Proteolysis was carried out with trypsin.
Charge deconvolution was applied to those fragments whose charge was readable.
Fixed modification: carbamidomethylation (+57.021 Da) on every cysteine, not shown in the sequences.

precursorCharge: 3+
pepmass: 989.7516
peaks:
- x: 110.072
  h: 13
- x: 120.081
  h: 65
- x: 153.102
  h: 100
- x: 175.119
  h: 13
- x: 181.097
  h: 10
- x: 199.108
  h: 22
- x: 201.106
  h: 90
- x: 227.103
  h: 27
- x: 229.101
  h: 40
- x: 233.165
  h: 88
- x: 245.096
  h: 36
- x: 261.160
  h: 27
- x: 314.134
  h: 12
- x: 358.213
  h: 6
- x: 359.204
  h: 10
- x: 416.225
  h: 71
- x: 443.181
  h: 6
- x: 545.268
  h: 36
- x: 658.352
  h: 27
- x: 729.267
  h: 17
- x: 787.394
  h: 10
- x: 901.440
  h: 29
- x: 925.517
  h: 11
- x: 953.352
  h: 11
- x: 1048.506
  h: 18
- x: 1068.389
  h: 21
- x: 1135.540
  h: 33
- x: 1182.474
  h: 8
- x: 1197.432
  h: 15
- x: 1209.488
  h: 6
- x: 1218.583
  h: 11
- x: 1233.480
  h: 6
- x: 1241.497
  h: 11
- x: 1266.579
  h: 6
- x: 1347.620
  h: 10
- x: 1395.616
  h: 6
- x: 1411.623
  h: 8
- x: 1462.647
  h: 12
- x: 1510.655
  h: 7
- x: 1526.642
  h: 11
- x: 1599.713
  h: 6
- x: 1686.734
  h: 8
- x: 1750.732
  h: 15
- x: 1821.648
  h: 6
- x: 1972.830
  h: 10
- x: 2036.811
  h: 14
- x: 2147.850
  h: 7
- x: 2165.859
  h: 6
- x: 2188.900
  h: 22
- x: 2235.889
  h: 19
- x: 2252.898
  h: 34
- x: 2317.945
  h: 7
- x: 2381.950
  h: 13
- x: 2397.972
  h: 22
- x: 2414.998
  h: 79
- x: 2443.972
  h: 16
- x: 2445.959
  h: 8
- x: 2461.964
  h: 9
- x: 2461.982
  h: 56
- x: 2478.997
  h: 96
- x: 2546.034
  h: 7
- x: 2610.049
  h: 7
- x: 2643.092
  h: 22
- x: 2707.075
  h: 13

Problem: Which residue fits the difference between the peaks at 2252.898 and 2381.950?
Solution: The difference is 129.052, which corresponds to glutamate (E), residue mass 129.043.

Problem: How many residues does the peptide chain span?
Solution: A total of 26 residues.

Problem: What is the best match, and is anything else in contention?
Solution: FIPMPESEGNDSHDEM[Oxidation]SFNEIEGPSR
Probability correct: 98%

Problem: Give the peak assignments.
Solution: 2478.997 is y22, 201.106 is int PM-CO, 233.165 is a2, 2414.998 is y22-CH4SO, 416.225 is y4, 120.081 is immonium F, 229.101 is int PM, 545.268 is y5, 2252.898 is y20, 1135.540 is y10, 901.440 is y8, 658.352 is y6, 261.160 is b2, 227.103 is int PE, 2188.900 is y20-CH4SO, 199.108 is int PE-CO, 2643.092 is y24-CH4SO, 2235.889 is y20-NH3, 1048.506 is y9, 1750.732 is y15, 2036.811 is y18, 175.119 is y1, 110.072 is immonium H, 2381.950 is y21, 2707.075 is y24, 1462.647 is y13-CH4SO, 314.134 is int PES, 1218.583 is y11-CH4SO, 1526.642 is y13, 1972.830 is y18-CH4SO, 1347.620 is y12-CH4SO, 359.204 is y3, 787.394 is y7, 2461.964 is y22-NH3, 1686.734 is y15-CH4SO, 1411.623 is y12, 1182.474 is y21-H2O(2+), 2147.850 is y19-H2O, 2610.049 is y23, 2317.945 is y21-CH4SO, 2546.034 is y23-CH4SO, 358.213 is b3, 1599.713 is y14-CH4SO, 2165.859 is y19

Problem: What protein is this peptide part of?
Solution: DnaJ homolog subfamily C member 21 (LOC118276065, A0A9R0DED8, Spodoptera frugiperda), residues 450 to 475 (shared; other genes: 1).